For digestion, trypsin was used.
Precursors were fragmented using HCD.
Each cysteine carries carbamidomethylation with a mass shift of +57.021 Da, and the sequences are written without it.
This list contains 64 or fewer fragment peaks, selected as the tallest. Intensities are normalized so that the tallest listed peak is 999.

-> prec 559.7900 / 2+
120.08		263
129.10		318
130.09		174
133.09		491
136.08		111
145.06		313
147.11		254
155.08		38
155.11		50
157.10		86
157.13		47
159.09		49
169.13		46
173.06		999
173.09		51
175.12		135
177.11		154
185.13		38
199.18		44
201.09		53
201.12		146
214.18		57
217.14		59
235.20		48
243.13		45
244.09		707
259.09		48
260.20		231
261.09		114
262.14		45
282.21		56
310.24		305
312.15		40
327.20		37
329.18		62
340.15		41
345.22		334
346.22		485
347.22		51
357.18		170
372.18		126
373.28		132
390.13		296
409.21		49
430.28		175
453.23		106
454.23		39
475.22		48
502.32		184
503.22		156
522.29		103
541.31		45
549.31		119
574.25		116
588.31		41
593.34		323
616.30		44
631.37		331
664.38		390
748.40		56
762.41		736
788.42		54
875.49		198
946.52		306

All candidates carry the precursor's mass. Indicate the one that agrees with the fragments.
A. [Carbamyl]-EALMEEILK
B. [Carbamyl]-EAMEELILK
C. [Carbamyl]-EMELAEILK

The answer is A. A count of matched b and y ions gives 11 for A, 7 for B and 6 for C.

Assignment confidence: 99%
Peak annotations: 147.11 (y1), 260.20 (y2), 373.28 (y3), 502.32 (y4), 631.37 (y5), 762.41 (y6), 875.49 (y7), 946.52 (y8), 173.06 (b1), 244.09 (b2), 357.18 (b3), 129.10 (y1-H2O), 130.09 (y1-NH3), 145.06 (a1), 329.18 (a3), 157.13 (int(AL-CO)), 185.13 (int(AL)), 243.13 (int(EI)), 259.09 (int(EE)), 261.09 (int(ME)), 372.18 (int(EEI)), 390.13 (int(MEE)), 503.22 (int(LMEE))